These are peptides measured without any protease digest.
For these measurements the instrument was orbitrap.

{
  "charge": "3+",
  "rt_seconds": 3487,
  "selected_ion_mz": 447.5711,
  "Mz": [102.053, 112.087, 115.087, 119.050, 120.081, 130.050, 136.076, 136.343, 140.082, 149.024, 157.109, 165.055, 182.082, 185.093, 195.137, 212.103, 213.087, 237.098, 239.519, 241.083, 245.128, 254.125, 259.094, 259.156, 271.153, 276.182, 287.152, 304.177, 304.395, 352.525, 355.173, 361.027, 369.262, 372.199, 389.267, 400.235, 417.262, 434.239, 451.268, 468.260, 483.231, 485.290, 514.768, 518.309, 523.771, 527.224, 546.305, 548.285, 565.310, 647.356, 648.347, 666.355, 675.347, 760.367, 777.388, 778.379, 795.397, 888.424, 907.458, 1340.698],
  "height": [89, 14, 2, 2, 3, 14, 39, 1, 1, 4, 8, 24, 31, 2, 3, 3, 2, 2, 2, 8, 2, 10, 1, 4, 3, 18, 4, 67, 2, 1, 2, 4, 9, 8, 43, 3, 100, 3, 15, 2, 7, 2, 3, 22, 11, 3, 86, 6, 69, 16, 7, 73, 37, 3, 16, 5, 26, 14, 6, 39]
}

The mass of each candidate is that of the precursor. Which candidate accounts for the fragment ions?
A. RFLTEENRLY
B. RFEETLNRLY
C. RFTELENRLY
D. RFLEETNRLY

Result: D, RFLEETNRLY.

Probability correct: 0.99
Marked peaks: b(3) = 417.26, b(4) = 546.31, y(5) = 666.36, y(4) = 565.31, b(2) = 304.18, a(3) = 389.27, prec = 1340.70, imm Y = 136.08, b(5) = 675.35, y(1) = 182.08, y(6) = 795.40, a(4) = 518.31, a(2) = 276.18, a(5) = 647.36, y(6)-H2O = 777.39, y(3) = 451.27, imm R-NH3 = 112.09, b(8)^2+ = 523.77, EE-H2O internal = 241.08, TNR internal = 372.20, y(5)-H2O = 648.35, y(4)-NH3 = 548.29, y(6)-NH3 = 778.38, b(2)-NH3 = 287.15, imm F = 120.08, y(3)-NH3 = 434.24, NR internal = 271.15, b(3)-NH3 = 400.24, b(8)-H2O^2+ = 514.77, EE internal = 259.09